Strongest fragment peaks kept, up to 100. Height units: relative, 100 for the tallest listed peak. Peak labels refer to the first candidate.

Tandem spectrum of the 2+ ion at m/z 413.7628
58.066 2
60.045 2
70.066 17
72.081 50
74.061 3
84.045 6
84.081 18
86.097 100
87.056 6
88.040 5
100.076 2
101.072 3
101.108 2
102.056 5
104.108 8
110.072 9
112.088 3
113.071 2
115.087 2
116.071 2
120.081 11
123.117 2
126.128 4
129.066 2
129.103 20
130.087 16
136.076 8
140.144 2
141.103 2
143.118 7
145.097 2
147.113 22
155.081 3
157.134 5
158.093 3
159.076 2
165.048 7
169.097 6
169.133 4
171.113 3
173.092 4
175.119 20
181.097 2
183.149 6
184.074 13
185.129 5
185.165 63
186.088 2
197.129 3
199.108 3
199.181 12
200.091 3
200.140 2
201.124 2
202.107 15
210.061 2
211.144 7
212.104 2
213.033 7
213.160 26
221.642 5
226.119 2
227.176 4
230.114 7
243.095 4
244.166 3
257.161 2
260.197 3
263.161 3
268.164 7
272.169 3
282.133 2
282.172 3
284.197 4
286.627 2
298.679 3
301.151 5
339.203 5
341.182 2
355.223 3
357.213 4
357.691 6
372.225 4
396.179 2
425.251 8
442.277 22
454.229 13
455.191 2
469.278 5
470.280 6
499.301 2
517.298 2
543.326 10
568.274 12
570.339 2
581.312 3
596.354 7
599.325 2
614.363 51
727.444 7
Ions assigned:
  86.10 imm(L/I)
  185.17 a2
  614.36 y6
  72.08 imm(V)
  213.16 b2
  442.28 y4
  175.12 y1
  70.07 imm(P)
  543.33 y5
  425.25 y4-NH3
  143.12 int AV-CO
  596.35 y6-H2O
  268.16 int PAV
  727.44 y7
  169.10 int PA
  221.64 y4(2+)
  157.13 int LA-CO
  185.13 int LA
  173.09 int AT
  284.20 b3
  171.11 int AV
  74.06 imm(T)
  355.22 y7-H2O(2+)
  155.08 int AT-H2O
  263.16 y5-H2O(2+)
  158.09 y1-NH3
  298.68 y6-H2O(2+)
  199.11 int TP
  112.09 imm(R-NH3)
  272.17 y5(2+)
  145.10 int AT-CO
  141.10 int PA-CO
  341.18 int ATPA
  181.10 int TP-H2O
  257.16 y2-NH3
Candidates:
  VLATPAVR (0.99)
PTMs: none; Mass error: +4.6 ppm; Bonds covered: 5 of 7; Protein: Lipoamide acyltransferase component of branched-chain alpha-keto acid dehydrogenase complex, mitochondrial (dbt-1, Q23571); Measured neutral mass: 825.511 Da; Residues whose order the peaks leave open: P5-V7

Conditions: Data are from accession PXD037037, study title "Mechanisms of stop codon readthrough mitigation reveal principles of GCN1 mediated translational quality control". Species in the dataset: Caenorhabditis elegans and Homo sapiens. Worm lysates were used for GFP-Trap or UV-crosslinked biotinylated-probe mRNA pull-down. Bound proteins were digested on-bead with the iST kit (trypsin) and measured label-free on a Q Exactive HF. The protease here was trypsin. Instrument: Q Exactive HF, HCD.